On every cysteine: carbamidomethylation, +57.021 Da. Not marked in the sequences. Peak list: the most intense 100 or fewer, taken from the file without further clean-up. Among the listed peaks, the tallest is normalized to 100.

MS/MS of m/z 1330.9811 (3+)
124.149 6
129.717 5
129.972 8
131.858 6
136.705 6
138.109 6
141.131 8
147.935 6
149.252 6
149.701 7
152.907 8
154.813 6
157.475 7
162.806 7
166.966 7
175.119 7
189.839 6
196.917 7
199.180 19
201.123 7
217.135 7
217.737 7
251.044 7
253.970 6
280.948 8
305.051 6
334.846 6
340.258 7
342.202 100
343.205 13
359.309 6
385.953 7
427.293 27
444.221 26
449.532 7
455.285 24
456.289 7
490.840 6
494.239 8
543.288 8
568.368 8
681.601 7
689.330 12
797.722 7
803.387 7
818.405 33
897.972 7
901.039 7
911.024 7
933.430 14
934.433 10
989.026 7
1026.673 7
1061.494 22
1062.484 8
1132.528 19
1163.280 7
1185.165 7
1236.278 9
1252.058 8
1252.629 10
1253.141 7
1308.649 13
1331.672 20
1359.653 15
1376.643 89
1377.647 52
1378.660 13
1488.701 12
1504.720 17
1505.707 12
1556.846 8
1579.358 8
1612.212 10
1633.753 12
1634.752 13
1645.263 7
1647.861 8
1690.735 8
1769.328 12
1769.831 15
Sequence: ILDILGETCKSEPVKEESSELEQPFAQDTSSVGPDR
Posterior probability: 0.90
PTMs: only the fixed ones
Elemental formula: C169H272N44O65S
Monoisotopic mass: 3989.9052 Da
Error: +4.1 ppm
Bond coverage: 14 of 35
Precursor neutral mass: 3989.921 Da
Order not shown by the fragments: I1-D3, G6-C9, K10-L21, P24-F25, T29-S31, G33-D35
Peak identities: 175.119 -> y1; 199.180 -> a2; 342.202 -> b3; 343.205 -> b3 isotope; 427.293 -> a4; 444.221 -> y4; 455.285 -> b4; 456.289 -> b4 isotope; 543.288 -> y5; 568.368 -> b5; 818.405 -> y8; 897.972 -> b16-H2O++; 933.430 -> y9; 934.433 -> y9 isotope; 1061.494 -> y10; 1132.528 -> y11; 1376.643 -> y13; 1377.647 -> y13 isotope; 1378.660 -> y13 2nd isotope; 1488.701 -> y27++; 1504.720 -> y14; 1633.753 -> y15; 1634.752 -> y15 isotope

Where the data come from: The sample is from Homo sapiens. Conditions of this sample: clinical group: histologically normal; time: fetal; material: ovary; extract: basic reversed-phase peptide fractionation; method: basic reversed-phase fractionation, LTQ Orbitrap Elite; fraction: 18. The proteins underwent trypsin digestion. Peptide fragmentation: HCD.